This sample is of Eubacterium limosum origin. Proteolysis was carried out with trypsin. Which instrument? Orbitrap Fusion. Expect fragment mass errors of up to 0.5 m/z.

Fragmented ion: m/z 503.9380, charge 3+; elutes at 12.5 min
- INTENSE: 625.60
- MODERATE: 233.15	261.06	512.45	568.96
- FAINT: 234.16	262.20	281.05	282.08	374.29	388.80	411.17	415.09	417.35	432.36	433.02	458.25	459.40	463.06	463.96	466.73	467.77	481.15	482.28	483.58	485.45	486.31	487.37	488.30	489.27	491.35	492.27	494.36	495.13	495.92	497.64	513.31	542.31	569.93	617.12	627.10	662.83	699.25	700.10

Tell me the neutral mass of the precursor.
1508.792 Da, found by subtracting 1.00728 from the m/z and multiplying the difference by 3.

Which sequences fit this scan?
LFILC[Carbamidomethyl]SPHNPVGR
Posterior probability: 99%

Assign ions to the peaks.
388.80: y7(2+), 432.36: y8(2+), 512.45: y9(2+), 568.96: y10(2+), 625.60: y11(2+), 261.06: b2, 374.29: b3, 233.15: a2

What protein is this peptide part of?
cysteine-S-conjugate beta-lyase (B2M23_08260, A0AAC9W309), residues 165 to 177; it is shared, with other genes numbering 1.

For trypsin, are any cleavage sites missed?
Missed sites: 0.